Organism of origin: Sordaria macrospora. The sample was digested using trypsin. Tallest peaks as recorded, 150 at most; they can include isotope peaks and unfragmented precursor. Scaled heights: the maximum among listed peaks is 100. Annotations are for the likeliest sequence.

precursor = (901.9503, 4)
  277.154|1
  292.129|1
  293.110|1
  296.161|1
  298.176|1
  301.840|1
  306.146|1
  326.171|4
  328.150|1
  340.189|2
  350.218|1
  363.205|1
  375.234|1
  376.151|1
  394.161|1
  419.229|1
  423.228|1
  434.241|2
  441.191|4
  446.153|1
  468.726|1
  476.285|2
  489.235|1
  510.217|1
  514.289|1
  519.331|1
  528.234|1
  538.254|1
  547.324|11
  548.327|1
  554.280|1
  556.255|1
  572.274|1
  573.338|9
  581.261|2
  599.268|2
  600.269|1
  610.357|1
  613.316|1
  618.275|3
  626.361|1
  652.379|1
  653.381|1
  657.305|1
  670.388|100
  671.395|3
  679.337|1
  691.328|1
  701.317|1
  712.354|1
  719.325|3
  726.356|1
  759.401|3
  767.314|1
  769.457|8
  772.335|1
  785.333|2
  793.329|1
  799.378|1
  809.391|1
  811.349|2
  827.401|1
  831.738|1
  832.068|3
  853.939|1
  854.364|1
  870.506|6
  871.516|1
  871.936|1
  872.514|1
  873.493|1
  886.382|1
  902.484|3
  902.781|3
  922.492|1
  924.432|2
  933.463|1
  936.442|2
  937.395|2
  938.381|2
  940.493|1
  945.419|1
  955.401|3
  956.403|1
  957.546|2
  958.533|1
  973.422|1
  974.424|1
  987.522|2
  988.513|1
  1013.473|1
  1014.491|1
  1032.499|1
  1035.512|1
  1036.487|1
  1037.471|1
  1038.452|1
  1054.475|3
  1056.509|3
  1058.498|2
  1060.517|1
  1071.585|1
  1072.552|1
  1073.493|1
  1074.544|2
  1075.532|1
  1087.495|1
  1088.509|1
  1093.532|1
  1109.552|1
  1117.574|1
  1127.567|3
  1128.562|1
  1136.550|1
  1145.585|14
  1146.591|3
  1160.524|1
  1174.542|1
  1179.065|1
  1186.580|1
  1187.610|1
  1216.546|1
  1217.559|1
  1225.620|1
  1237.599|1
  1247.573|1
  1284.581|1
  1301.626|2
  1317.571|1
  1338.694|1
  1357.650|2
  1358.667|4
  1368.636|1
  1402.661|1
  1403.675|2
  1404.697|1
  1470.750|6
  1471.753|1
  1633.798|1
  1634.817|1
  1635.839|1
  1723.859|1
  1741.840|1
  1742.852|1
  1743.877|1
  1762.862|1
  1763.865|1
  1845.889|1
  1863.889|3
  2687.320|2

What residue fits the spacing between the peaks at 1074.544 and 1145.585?
The spacing comes out at 71.041. That corresponds to alanine (A), residue mass 71.037.

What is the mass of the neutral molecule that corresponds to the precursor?
From (m/z − 1.00728) × 4 we get 3603.772 Da.

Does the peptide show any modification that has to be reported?
No, there is none to report.

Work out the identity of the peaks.
375.234: y3
476.285: y4
573.338: y5
670.388: y6
769.457: y7
870.506: y8
957.546: y9
1071.585: y10
1301.626: y12
1402.661: y13
1741.840: y16
363.205: b3
434.241: b4
547.324: b5
759.401: b7
987.522: b9
1074.544: b10
1145.585: b11
1357.650: b13
679.337: b13^2
1470.750: b14
1633.798: b15
1762.862: b16
1863.889: b17
652.379: y6-18
940.493: y9-17
1723.859: y16-18
626.361: b6-18
1127.567: b11-18
1225.620: b12-17
613.316: b12-17^2
1845.889: b17-18
1036.487: b19-18^2
1093.532: b20-17^2
519.331: a5
277.154: int IY
296.161: int PPT
298.176: int TVP
306.146: int YAA
326.171: int LPD
328.150: int ETP
340.189: int PEL
376.151: int YET-18
394.161: int YET
419.229: int YAAL
446.153: int TDDN
489.235: int PDIY
528.234: int PDLDS
599.268: int PDLDSA
618.275: int PDIYE
719.325: int PDIYET
548.327: b5 isotope
600.269: int PDLDSA isotope
671.395: y6 isotope
871.516: y8 isotope
1128.562: b11-18 isotope
1146.591: b11 isotope
1403.675: y13 isotope
1471.753: b14 isotope
1763.865: b16 isotope

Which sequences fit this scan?
KYAALPDLDSAPDIYETPELTDDNSTVPPTTVR (prob. 0.90)

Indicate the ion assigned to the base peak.
m/z 670.388: y6, the last 6 residues (PPTTVR), charge 1+.